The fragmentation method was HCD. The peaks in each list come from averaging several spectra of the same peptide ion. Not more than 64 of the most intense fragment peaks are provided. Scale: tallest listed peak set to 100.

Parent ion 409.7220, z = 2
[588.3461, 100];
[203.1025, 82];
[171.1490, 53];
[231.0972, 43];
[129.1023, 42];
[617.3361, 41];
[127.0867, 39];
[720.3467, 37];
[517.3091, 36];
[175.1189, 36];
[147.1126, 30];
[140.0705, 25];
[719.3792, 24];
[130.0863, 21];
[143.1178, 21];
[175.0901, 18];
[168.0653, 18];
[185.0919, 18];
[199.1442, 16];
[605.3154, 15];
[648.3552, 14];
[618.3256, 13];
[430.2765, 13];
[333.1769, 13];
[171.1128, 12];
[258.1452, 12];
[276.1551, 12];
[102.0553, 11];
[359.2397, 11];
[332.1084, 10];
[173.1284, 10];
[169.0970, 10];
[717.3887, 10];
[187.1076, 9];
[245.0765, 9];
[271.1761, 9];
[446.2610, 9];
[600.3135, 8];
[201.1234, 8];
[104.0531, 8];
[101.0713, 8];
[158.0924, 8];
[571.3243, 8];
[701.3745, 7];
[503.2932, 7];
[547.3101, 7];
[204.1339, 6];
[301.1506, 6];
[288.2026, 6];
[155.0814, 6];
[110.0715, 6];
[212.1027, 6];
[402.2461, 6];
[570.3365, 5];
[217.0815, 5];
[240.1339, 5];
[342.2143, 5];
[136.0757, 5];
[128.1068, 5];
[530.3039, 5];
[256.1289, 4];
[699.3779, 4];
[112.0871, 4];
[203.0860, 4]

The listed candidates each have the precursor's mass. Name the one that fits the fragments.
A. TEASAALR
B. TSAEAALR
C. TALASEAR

A.

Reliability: firm
Ion assignments: 175.1189 = y1; 288.2026 = y2; 359.2397 = y3; 430.2765 = y4; 517.3091 = y5; 588.3461 = y6; 717.3887 = y7; 231.0972 = b2; 158.0924 = y1-17; 271.1761 = y2-17; 342.2143 = y3-17; 570.3365 = y6-18; 571.3243 = y6-17; 699.3779 = y7-18; 203.1025 = a2; 301.1506 = int ASAA; 102.0553 = E immonium; 112.0871 = R-17 immonium